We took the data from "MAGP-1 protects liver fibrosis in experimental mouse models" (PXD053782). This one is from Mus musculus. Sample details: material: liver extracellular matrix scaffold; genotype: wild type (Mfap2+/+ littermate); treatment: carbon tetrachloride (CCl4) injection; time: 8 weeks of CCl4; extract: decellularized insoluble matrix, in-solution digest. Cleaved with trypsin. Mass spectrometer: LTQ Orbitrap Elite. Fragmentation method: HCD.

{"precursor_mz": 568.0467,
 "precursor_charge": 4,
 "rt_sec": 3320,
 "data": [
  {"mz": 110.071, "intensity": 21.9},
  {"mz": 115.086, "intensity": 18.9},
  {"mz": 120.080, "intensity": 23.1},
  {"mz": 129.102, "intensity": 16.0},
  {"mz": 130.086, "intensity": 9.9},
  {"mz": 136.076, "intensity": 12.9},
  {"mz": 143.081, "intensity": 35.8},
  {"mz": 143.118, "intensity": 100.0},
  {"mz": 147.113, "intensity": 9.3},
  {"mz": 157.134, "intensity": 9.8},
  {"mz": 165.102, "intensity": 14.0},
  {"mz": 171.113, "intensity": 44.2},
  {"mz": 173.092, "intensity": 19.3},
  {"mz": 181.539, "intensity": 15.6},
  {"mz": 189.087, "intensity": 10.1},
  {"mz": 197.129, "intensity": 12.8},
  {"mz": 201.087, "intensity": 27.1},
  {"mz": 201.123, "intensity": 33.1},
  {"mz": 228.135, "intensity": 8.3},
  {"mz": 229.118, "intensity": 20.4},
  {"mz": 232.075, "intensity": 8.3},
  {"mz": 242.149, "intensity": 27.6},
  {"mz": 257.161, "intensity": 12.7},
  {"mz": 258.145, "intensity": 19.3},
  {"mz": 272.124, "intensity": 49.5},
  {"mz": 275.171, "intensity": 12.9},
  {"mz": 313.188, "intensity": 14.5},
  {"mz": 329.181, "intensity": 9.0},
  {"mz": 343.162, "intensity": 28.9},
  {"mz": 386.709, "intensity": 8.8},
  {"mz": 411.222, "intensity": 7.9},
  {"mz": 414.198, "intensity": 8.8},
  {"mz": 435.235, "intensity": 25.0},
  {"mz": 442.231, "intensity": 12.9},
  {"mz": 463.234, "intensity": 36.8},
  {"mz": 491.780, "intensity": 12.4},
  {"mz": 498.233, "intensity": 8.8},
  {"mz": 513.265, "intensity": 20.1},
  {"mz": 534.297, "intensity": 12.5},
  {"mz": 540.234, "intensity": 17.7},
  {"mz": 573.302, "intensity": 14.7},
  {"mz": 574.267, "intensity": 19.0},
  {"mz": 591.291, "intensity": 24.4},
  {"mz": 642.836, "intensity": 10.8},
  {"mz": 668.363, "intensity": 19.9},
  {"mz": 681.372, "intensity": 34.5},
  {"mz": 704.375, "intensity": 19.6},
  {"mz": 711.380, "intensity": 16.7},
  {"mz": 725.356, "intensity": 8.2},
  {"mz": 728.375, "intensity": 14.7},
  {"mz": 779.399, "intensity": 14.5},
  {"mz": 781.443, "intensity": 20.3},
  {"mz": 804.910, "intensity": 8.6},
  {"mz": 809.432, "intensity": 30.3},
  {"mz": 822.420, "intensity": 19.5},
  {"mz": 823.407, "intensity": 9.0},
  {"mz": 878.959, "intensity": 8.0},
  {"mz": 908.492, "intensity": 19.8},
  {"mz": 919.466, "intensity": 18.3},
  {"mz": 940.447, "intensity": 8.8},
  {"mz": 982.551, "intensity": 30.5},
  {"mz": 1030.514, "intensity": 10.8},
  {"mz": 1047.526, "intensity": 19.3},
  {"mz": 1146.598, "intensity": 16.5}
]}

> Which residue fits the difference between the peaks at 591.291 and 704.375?
Subtraction gives 113.084, which matches the residue mass of leucine or isoleucine (L/I) (113.084).

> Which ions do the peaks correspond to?
y1 +K 147.113 | y2 +Q 275.171 | y4 +GM 463.234 | y5 +Q 591.291 | y6 +L 704.375 | y8 +SQ 919.466 | y9 +Q 1047.526 | y10 +V 1146.598 | y13^2+ +ATH 728.375 | y15^2+ +ST 822.420 | y16^2+ +L 878.959 | b2 +AV 171.113 | b3 +A 242.149 | b4 +A 313.188 | b5 +E 442.231 | b6 +A 513.265 | y1-H2O 129.102 | y1-NH3 130.086 | y2-H2O 257.161 | y2-NH3 258.145 | y5-NH3 574.267 | y9-NH3 1030.514 | a2 143.118 | internal-AA-CO 115.086 | internal-AA 143.081 | internal-TA 173.092 | internal-ST 189.087 | internal-AE 201.087 | internal-LS 201.123 | internal-VQ 228.135 | internal-AAE 272.124 | internal-SQL 329.181 | internal-AAEA 343.162 | imm. H 110.071

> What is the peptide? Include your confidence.
AVAAEALSTATHVQSQLQGMQK
Est. probability: 0.99
Competing matches: nothing close

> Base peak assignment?
The peak at m/z 143.118 is the ion a2, which here means the first 2 residues (AV), charge 1+, minus CO.

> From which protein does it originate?
Laminin subunit alpha-5 (Lama5, Q61001), residues 2636 to 2657.

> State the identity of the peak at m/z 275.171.
At m/z 275.171: y2, corresponding to the last 2 residues (QK), charge 1+.

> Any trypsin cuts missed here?
None were missed.